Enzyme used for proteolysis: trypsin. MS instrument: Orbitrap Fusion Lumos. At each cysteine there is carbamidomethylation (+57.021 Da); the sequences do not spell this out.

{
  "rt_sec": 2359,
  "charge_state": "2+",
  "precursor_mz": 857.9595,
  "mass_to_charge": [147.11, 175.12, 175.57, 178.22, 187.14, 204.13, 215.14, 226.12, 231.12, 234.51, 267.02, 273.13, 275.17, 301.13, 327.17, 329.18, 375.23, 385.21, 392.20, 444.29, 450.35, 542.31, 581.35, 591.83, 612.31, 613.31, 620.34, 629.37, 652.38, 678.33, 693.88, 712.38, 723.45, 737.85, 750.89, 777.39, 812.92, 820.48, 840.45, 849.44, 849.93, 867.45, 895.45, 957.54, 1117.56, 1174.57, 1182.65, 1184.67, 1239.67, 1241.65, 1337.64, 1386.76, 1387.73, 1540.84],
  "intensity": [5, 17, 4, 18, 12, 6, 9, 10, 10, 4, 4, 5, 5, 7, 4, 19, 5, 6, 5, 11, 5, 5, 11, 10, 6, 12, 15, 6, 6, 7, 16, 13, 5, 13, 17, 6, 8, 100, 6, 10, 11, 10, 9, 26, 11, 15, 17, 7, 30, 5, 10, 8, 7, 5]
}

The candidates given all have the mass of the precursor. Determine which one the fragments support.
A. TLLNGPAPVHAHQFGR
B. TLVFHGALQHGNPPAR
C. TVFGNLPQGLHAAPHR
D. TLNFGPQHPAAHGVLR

Result: D, TLNFGPQHPAAHGVLR. Ion matches (b and y): 3 for A, 3 for B, 1 for C and 16 for D.

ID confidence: 99%
What each peak is: 175.12 [y1] | 187.14 [a2] | 215.14 [b2] | 226.12 [PQ internal] | 329.18 [b3] | 444.29 [y4] | 581.35 [y5] | 591.83 [y11++] | 612.31 [b6-H2O] | 620.34 [y12++] | 652.38 [y6] | 693.88 [y13++] | 750.89 [y14++] | 820.48 [y8] | 849.44 [prec-NH3++] | 867.45 [a8] | 895.45 [b8] | 957.54 [y9] | 1182.65 [y11] | 1239.67 [y12] | 1386.76 [y13]